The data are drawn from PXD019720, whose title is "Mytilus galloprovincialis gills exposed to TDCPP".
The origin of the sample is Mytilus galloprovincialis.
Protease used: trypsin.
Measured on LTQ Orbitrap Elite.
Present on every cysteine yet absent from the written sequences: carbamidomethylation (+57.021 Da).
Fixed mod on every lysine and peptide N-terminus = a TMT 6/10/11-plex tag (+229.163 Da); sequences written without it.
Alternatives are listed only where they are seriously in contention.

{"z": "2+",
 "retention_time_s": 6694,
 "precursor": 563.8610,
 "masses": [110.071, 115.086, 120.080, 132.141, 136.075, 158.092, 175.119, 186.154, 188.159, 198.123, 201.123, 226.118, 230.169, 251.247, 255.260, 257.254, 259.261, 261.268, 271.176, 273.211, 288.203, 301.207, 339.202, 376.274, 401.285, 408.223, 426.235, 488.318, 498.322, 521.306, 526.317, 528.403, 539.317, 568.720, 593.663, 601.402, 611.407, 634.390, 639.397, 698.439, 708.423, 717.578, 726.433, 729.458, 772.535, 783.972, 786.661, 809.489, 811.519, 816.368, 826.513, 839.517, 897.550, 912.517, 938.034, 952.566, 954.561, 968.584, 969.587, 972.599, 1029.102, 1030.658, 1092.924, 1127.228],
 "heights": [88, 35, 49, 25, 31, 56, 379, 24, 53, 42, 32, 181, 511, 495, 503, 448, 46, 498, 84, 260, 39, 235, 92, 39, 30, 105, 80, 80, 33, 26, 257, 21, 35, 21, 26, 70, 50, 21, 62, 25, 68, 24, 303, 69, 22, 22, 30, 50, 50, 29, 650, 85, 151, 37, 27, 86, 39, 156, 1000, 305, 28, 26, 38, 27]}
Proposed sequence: APQISILR - 0.99
Elemental formula: C48[13C]4H92N13[15N]O13
Error: +0.1 ppm
Intensity explained: 43%
Cleavages seen: 7 of 7
Source protein: Protein kinase domain-containing protein (MGAL_10B061119, A0A8B6EB92)
Species: Mytilus galloprovincialis
Stretches of unproven order: none
Fragment annotation: y1-NH3+ (158.09), y1+ (175.12), intact tag (230.17), y2-NH3+ (271.18), a1+ (273.21), y2+ (288.20), b1+ (301.21), internal PQI (339.20), y3+ (401.29), internal PQIS (426.24), y4+ (488.32), a3+ (498.32), b3+ (526.32), internal PQISI (539.32), y5+ (601.40), a4+ (611.41), b4+ (639.40), a5+ (698.44), b5-H2O+ (708.42), b5+ (726.43), y6+ (729.46), y7-NH3+ (809.49), a6+ (811.52), y7+ (826.51), b6+ (839.52)